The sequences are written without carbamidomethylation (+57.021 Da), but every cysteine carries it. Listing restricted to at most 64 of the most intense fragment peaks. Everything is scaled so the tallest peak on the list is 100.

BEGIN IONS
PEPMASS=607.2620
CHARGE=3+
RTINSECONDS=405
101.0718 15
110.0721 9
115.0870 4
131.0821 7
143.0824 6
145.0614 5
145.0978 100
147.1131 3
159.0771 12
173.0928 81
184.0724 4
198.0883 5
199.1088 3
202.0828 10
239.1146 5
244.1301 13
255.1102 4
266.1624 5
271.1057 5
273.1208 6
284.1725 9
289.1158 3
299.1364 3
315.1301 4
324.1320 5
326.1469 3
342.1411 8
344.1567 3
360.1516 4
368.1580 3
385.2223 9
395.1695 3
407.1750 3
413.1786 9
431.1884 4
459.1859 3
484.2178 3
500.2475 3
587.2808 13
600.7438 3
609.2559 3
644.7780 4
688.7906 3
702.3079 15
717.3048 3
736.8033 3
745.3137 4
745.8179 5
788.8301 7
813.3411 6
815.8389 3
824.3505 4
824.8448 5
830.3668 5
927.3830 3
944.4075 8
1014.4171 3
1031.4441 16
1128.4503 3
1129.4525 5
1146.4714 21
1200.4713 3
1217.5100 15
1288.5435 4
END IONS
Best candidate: TAASGGSAADSNQDSDTHK, 0.99
PTMs: none
Formula: C69H110N24O34
Error: +1.4 ppm
Intensity explained: 86%
Species: Chlorella vulgaris
Annotation: imm(Q) (101.0718), imm(H) (110.0721), AA-28 internal (115.0870), AS-28 internal (131.0821), AA internal (143.0824), SG internal (145.0614), a2 (145.0978), y1 (147.1131), AS internal (159.0771), b2 (173.0928), SN-18 internal (184.0724), SN internal (202.0828), TH internal (239.1146), b3 (244.1301), y2-18 (266.1624), ASGG internal (273.1208), y2 (284.1725), SGGS internal (289.1158), y3 (385.2223), y7-17^2+ (407.1750), y4 (500.2475), y5 (587.2808), y11-17^2+ (600.7438), y11^2+ (609.2559), y12^2+ (644.7780), y6 (702.3079), y15-17^2+ (736.8033), y15^2+ (745.3137), y15^2+ isotope (745.8179), y16^2+ (788.8301), y7-17 (813.3411), y17-17^2+ (815.8389), y17^2+ (824.3505), y17^2+ isotope (824.8448), y7 (830.3668), y8-17 (927.3830), y8 (944.4075), y9-17 (1014.4171), y9 (1031.4441), y10-18 (1128.4503), y10-17 (1129.4525), y10 (1146.4714), y11-17 (1200.4713), y11 (1217.5100), y12 (1288.5435)

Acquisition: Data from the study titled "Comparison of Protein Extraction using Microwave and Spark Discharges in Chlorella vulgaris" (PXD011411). The biological material was derived from Chlorella vulgaris. The protease used was trypsin. These are HCD spectra acquired on Q Exactive.